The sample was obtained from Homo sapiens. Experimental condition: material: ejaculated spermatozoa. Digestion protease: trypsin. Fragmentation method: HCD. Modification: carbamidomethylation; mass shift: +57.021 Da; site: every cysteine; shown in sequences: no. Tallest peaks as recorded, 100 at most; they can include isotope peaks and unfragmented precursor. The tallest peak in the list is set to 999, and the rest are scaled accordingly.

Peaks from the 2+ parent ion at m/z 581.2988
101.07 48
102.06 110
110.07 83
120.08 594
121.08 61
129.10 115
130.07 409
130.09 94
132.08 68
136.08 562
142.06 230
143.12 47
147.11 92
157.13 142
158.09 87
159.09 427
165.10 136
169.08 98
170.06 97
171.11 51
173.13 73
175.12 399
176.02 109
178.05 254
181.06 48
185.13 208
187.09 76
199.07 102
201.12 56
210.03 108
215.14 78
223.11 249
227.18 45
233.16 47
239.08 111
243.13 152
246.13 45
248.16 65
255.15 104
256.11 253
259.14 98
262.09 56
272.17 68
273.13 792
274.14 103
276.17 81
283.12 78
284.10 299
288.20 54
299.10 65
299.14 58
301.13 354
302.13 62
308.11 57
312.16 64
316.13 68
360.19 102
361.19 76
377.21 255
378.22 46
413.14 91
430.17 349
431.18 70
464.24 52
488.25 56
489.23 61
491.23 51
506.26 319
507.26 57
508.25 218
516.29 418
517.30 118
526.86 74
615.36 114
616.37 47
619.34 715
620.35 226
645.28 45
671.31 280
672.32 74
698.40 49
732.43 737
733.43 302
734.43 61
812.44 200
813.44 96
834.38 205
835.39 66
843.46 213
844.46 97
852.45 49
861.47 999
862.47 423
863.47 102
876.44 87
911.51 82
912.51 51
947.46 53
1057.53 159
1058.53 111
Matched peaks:
861.47: y7
273.13: a2
732.43: y6
619.34: y5
159.09: immonium W
862.47: y7 isotope
175.12: y1
301.13: b2
430.17: b3
506.26: y4
733.43: y6 isotope
284.10: b2-17
377.21: y3
620.35: y5 isotope
843.46: y7-18
243.13: internal EI
102.06: immonium E
274.14: a2 isotope
863.47: y7 2nd isotope
360.19: y3-17
259.14: y2-17
844.46: y7-18 isotope
413.14: b3-17
158.09: y1-17
276.17: y2
215.14: internal EI-28
283.12: b2-18
431.18: b3 isotope
316.13: internal WE
302.13: b2 isotope
734.43: y6 2nd isotope
489.23: y4-17
507.26: y4 isotope
488.25: y4-18
378.22: y3 isotope
227.18: internal II
Possible identities:
1) NWEIIETTR (confident, 99%)
Elemental formula: C51H80N14O17
Bond coverage: 7 of 8
Precursor neutral mass: 1160.583 Da
Order not shown by the fragments: N1-W2